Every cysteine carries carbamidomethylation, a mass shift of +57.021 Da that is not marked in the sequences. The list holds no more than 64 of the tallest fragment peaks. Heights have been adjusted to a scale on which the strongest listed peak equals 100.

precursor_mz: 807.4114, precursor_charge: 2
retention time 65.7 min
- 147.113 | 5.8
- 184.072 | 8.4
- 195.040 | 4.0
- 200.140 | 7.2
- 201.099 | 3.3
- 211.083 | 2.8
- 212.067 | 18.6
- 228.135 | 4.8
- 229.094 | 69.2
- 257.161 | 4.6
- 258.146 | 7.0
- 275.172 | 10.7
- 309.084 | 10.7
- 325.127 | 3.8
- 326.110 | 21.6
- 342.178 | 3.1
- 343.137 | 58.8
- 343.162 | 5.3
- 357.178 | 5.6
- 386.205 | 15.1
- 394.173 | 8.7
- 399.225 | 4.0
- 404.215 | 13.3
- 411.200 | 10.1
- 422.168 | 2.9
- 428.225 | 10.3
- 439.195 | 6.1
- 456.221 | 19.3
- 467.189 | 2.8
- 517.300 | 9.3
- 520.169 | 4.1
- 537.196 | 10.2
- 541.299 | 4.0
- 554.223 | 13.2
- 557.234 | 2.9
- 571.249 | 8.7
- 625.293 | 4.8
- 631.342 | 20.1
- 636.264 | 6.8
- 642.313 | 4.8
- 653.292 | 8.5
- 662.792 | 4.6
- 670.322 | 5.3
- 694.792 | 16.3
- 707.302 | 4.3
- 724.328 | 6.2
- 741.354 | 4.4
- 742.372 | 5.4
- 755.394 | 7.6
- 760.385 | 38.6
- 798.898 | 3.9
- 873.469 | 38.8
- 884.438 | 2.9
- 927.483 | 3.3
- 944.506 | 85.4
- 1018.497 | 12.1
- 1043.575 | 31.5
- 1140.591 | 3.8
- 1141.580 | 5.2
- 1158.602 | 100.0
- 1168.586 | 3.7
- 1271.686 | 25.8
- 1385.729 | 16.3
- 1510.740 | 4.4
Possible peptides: {"NNNIDVAIENIEQK": "confident"}
PTMs: none
Monoisotopic mass: 1612.8057 Da
Precursor mass error: +1.6 ppm
Share of listed intensity explained: 84%
Bond coverage: 12 of 13
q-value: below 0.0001
Source protein: Leucine-rich PPR motif-containing protein, mitochondrial (Lrpprc, G3GV47)
Protein positions: 1188-1201
Species: Cricetulus griseus
Precursor neutral mass: 1612.808 Da
Stretches of unproven order: none
Matched peaks: 147.113 [y1]; 275.172 [y2]; 404.215 [y3]; 517.300 [y4]; 631.342 [y5]; 760.385 [y6]; 873.469 [y7]; 944.506 [y8]; 1043.575 [y9]; 1158.602 [y10]; 1271.686 [y11]; 1385.729 [y12]; 229.094 [b2]; 343.137 [b3]; 456.221 [b4]; 571.249 [b5]; 670.322 [b6]; 741.354 [b7]; 257.161 [y2-H2O]; 258.146 [y2-NH3]; 386.205 [y3-H2O]; 742.372 [y6-H2O]; 927.483 [y8-NH3]; 1140.591 [y10-H2O]; 1141.580 [y10-NH3]; 211.083 [b2-H2O]; 212.067 [b2-NH3]; 325.127 [b3-H2O]; 326.110 [b3-NH3]; 439.195 [b4-NH3]; 554.223 [b5-NH3]; 653.292 [b6-NH3]; 724.328 [b7-NH3]; 201.099 [a2]; 428.225 [a4]; 798.898 [parent-NH3++]; 200.140 [internal-NI-CO]; 228.135 [internal-NI]; 342.178 [internal-NNI]; 343.162 [internal-NID]; 357.178 [internal-IEN]; 399.225 [internal-IDVA]

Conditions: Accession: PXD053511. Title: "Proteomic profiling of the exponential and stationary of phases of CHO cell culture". Species: Cricetulus griseus. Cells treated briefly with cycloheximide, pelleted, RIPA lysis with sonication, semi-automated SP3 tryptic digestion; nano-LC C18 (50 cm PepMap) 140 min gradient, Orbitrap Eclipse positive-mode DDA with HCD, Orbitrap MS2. Conditions of this sample: strain: CHO-K1GS (non-antibody producing); material: cell pellet; medium: CD FortiCHO with 4 mM L-glutamine; treatment: cycloheximide before harvest; dose: 100 µg/ml for 5 min; time: 96 h (exponential phase). Protease: trypsin. Precursors were fragmented using HCD; instrument: Orbitrap Eclipse.